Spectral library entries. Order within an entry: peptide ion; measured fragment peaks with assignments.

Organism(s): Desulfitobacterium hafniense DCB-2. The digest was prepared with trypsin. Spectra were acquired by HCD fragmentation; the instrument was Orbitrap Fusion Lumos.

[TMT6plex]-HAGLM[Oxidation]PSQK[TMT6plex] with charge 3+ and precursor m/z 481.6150
    100.113 21
    101.072 20 = Q immonium
    110.072 49 = H immonium
    114.128 13
    116.071 13
    143.119 27
    157.098 75 = internal PS-28
    167.083 21 = internal PS-18
    170.122 30
    173.130 12
    173.151 31
    175.120 34
    175.157 17
    176.161 40
    176.167 11
    178.250 51
    178.257 16
    180.103 32
    181.098 30
    184.119 38 = b1^2+
    185.093 40 = internal PS
    186.154 14
    188.161 21
    197.093 21
    205.640 22
    219.638 98 = b2^2+
    230.172 499 = whole tag
    244.159 13 = y2-17^2+
    245.097 16 = internal M[Oxidation]P
    247.198 47
    248.149 357 = b3^2+
    248.182 47
    273.214 14
    279.632 13
    290.694 416
    295.142 19
    304.692 168 = b4^2+
    313.246 17
    316.221 23
    324.216 23
    328.159 28
    330.272 16
    339.237 81 = a1
    344.216 48
    346.210 47
    349.062 11
    367.232 302 = b1
    376.278 379 = y1
    376.668 18
    378.210 44 = b5^2+
    380.739 20
    386.234 15
    386.263 25
    392.068 11
    398.172 14
    410.274 25 = a2
    412.684 19
    415.289 53
    424.256 27
    429.249 22
    430.198 30
    438.269 156 = b2
    443.284 27
    450.306 23
    454.610 15
    454.943 17
    460.281 35 = precursor-64^3+
    460.616 80
    467.296 18 = a3
    486.328 49 = y2-18
    487.311 128 = y2-17
    494.286 11 = y7-18^2+
    495.291 999 = b3
    504.338 298 = y2
    512.318 12
    530.298 12 = y8-17^2+
    531.297 15
    538.334 32
    544.333 17
    556.333 13
    567.349 15
    573.359 39 = y3-18
    574.342 19 = y3-17
    580.381 263 = a4
    591.370 380 = y3
    600.371 11
    601.354 70
    601.392 51
    607.393 11
    608.376 546 = b4
    611.355 15
    611.856 17
    663.418 12
    670.413 39 = y4-18
    672.402 12
    688.424 663 = y4
    691.414 93 = b5-64
    741.414 14
    755.412 51 = b5
    771.460 11 = y5-64
Reliability: near certain